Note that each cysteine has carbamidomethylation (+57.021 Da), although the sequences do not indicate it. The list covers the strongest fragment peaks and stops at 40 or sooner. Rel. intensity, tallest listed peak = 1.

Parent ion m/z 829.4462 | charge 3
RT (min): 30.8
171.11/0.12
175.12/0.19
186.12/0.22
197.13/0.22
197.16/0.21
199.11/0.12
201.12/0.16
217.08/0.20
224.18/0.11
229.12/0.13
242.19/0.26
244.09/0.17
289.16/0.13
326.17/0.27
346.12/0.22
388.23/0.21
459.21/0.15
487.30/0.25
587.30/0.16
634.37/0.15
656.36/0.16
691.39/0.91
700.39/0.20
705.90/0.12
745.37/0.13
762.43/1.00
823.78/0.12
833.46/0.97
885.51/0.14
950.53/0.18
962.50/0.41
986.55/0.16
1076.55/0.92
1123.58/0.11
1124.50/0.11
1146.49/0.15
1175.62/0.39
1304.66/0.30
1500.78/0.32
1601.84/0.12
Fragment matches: int IG 171.11; y1 175.12; int GK 186.12; int PV 197.13; int TP 199.11; int IS 201.12; int SE 217.08; b2-H2O 224.18; int VQ[Deamidated] 229.12; b2 242.19; int NE 244.09; y2 289.16; int PVQ[Deamidated] 326.17; int SEE 346.12; y3 388.23; int ISEE 459.21; y4 487.30; b5 587.30; y5 634.37; b12^2 656.36; y6 691.39; b6 700.39; b13^2 705.90; y7 762.43; prec-NH3^3 823.78; y8 833.46; b8 885.51; y9 962.50; b9 986.55; y10 1076.55; y11 1175.62; y12 1304.66; y14 1500.78; y15 1601.84
ID: KISEEIGKTPVQ[Deamidated]VNEAAGFVVNR
Reliability: 98%
Molecular formula: C109H180N30O36
Calculated mass: 2485.3177 Da
Precursor mass error: -0.4 ppm
Neutral mass: 2485.317 Da
Stretches of unproven order: K1-I2, S3-E5, G7-K8, P10-V11

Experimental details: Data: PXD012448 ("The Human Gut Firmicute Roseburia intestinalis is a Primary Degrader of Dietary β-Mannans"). Organism of origin: Roseburia intestinalis L1-82. Sample details: strain: L1-82; genome: PRJNA30005; medium: YCFA with 0.5% acetylated galactoglucomannan; time: mid-exponential phase. The protease here was trypsin. Tandem mass spectra were obtained on Q Exactive by means of HCD fragmentation.